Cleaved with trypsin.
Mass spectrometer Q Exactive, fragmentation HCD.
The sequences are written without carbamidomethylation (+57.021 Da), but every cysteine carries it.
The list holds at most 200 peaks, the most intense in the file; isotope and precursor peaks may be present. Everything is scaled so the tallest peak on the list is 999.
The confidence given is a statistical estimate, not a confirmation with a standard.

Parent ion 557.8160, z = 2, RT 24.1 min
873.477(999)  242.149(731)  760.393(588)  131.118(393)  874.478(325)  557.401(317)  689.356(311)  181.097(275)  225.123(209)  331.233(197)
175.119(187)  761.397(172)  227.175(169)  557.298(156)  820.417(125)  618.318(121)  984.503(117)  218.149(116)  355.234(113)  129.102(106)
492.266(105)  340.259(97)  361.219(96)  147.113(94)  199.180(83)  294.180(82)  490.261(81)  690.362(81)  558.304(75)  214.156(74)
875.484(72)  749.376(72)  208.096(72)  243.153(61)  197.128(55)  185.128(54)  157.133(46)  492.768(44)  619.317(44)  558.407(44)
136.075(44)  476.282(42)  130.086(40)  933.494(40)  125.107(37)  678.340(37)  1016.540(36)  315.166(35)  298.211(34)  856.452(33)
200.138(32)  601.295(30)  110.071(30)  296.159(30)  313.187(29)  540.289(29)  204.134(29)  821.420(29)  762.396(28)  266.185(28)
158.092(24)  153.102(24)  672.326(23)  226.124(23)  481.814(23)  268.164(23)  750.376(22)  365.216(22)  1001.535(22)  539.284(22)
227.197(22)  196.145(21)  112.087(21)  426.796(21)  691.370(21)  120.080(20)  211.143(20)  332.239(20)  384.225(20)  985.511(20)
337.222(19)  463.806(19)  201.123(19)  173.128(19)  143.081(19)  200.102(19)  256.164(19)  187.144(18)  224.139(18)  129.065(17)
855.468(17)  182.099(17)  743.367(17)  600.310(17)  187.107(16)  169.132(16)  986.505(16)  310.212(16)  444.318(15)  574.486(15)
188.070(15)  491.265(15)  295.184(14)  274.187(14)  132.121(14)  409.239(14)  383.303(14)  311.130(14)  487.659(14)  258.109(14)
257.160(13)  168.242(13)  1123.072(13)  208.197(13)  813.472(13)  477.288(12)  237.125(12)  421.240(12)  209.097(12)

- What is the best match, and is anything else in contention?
  LQLAAQESVR (99%)

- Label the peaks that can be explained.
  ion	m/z
immonium R-NH3	112.087
internal AA	143.081
internal LA-CO	157.133
y1-NH3	158.092
y1	175.119
internal LA	185.128
internal SV	187.107
internal AQ	200.102
a2	214.156
b2-H2O	224.139
b2-NH3	225.123
b2-NH3 M+1	226.124
b2	242.149
b2 M+1	243.153
internal LAA	256.164
y2-NH3	257.160
internal QE	258.109
y2	274.187
internal QLA	313.187
b3-H2O	337.222
b3	355.234
y3	361.219
internal QLAA	384.225
b4-NH3	409.239
y4	490.261
y4 M+1	491.265
y9-H2O^2	492.266
y9-H2O^2 M+1	492.768
y5-H2O	600.310
y5-NH3	601.295
y5	618.318
y5 M+1	619.317
y6-NH3	672.326
y6	689.356
y6 M+1	690.362
y6 M+2	691.370
y7-NH3	743.367
y7	760.393
y7 M+1	761.397
y7 M+2	762.396
y8-H2O	855.468
y8-NH3	856.452
y8	873.477
y8 M+1	874.478
y8 M+2	875.484
y9-NH3	984.503
y9-NH3 M+1	985.511
y9	1001.535

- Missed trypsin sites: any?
  Count: 0.

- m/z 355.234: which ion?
  The peak at m/z 355.234 belongs to b3, i.e. the first 3 residues (LQL), charge 1+.

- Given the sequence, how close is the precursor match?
  The error is +2.9 ppm, given a calculated m/z of 557.8144.